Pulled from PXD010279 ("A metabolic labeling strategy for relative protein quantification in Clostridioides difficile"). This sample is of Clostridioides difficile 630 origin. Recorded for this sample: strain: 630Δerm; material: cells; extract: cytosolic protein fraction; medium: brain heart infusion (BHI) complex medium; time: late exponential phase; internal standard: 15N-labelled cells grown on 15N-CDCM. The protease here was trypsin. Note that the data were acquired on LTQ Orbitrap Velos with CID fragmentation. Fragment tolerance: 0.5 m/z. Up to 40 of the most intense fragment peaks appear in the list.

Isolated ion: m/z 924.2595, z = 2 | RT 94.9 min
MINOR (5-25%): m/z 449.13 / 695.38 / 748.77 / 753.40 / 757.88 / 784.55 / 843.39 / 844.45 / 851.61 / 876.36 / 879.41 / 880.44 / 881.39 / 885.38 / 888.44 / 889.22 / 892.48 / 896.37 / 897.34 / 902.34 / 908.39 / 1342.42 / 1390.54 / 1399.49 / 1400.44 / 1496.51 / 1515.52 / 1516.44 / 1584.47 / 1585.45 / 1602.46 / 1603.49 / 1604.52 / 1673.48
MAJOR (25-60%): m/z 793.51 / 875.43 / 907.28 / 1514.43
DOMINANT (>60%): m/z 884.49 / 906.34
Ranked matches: unknown